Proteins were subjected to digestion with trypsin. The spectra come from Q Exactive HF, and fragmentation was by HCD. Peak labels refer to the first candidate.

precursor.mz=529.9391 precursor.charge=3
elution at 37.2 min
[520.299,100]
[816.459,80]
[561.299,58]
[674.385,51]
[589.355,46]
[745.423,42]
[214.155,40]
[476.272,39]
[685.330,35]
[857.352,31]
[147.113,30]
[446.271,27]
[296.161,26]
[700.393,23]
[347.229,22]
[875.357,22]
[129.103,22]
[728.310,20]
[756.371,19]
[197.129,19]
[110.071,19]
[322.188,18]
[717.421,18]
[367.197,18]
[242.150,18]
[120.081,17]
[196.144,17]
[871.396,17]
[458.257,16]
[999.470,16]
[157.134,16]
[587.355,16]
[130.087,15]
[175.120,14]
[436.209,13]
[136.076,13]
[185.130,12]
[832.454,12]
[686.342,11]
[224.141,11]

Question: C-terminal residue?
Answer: K, that is, lysine.

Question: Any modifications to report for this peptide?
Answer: No, nothing to report.

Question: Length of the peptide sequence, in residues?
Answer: 14 amino acid residues.

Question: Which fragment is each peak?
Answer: H immonium 110.071, F immonium 120.081, y1-H2O 129.103, y1-NH3 130.087, y1 147.113, a2 157.134, b2 185.130, b3 322.188, y3 347.229, b8++ 436.209, y4-H2O 458.257, y4 476.272, y5 589.355, b6 685.330, y6-NH3 700.393, y6 717.421, b7 756.371, y7 832.454, b8 871.396, b9 999.470

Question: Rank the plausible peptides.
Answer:
* AIHFTDADQLESLK (confidence 99%)
Probably mixed in: QLAALDAISR [z=2] - y1 175.120, b2 242.150, y4 446.271, y5 561.299, y6 674.385, y7 745.423, y8 816.459